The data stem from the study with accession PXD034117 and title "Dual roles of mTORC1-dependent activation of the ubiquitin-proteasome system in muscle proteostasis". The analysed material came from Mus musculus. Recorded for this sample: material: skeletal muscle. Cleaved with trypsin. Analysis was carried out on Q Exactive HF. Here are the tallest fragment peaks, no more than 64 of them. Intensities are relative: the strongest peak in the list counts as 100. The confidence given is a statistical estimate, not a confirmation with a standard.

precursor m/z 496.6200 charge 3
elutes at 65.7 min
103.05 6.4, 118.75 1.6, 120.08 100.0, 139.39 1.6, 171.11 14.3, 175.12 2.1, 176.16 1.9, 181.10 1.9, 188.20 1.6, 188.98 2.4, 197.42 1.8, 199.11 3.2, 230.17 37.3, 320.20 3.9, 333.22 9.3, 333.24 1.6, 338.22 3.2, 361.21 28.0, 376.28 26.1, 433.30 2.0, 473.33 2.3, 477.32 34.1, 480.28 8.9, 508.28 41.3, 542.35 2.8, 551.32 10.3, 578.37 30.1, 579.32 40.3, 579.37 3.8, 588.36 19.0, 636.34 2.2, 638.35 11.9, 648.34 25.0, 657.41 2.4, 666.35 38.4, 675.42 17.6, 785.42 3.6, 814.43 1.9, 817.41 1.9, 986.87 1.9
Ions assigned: y1 = 376.28, y2 = 477.32, y3 = 578.37, y4 = 675.42, y4 2+ = 338.22, b1 = 361.21, b2 = 508.28, b3 = 579.32, b4 = 666.35, y4-H2O = 657.41, b4-H2O = 648.34, a1 = 333.22, a2 = 480.28, a3 = 551.32, a4 = 638.35, int(PT-CO) = 171.11, int(PT-H2O) = 181.10, int(PT) = 199.11, F immonium = 120.08, intact tag = 230.17
Best hit: [TMT6plex]-MFASFPTTK[TMT6plex]
Probability: 99%
Formula: C64[13C]8H112N12[15N]2O17S; Calculated mass: 1486.8260 Da; Precursor mass error: +8.2 ppm; Cleavages seen: 8 of 8; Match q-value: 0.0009; Observed mass: 1486.838 Da; Order not shown by the fragments: none